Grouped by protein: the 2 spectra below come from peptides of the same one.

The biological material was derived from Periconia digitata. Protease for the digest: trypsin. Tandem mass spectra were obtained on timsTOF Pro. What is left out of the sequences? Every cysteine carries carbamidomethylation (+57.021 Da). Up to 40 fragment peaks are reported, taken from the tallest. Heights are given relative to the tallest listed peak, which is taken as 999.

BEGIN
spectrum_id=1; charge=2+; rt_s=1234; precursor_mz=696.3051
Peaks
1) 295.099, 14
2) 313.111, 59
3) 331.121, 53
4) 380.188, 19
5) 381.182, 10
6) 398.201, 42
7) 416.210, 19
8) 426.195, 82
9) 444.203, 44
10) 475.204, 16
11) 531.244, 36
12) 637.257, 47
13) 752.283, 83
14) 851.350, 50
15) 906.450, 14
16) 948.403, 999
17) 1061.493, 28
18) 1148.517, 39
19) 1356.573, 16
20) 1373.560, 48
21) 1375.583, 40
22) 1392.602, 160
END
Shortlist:
1. ENSLPVDSDEMR | 99%
Fragment assignments: y8 948.403 | y6 752.283 | b4-18 426.195 | b3-18 313.111 | b3 331.121 | y7 851.350 | y5 637.257 | b4 444.203 | y10 1148.517 | y9(2+) 531.244 | y9 1061.493 | a4 416.210

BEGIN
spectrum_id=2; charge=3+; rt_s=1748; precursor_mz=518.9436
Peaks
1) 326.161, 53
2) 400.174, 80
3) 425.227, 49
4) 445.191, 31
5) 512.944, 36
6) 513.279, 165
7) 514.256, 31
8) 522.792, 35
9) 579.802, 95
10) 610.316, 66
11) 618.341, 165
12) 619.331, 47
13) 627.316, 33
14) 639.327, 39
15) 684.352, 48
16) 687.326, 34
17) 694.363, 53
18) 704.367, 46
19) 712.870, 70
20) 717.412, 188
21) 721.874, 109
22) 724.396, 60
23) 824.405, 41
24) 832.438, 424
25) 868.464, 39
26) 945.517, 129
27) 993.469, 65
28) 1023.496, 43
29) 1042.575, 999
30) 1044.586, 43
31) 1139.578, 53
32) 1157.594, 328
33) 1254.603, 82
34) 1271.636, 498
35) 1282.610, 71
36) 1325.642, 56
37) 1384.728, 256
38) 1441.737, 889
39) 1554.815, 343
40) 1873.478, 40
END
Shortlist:
1. LGLNDPIDVVKEDK | 99%
Fragment assignments: y9 1042.575 | y13 1441.737 | y11 1271.636 | y7 832.438 | y10 1157.594 | y12 1384.728 | y6 717.412 | y5 618.341 | prec-17(3+) 513.279 | y8 945.517 | y11-17 1254.603 | y13-17(2+) 712.870 | b6 610.316 | y10-18 1139.578 | y12-17(2+) 684.352 | prec-18(3+) 512.944 | y11-18(2+) 627.316

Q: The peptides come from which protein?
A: Cyanide hydratase (PDIGIT_LOCUS6106, A0A9W4UBP4).

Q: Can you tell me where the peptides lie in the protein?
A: ENSLPVDSDEMR (73-84), LGLNDPIDVVKEDK (337-350).

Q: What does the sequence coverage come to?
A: 7% (26 of 369 residues).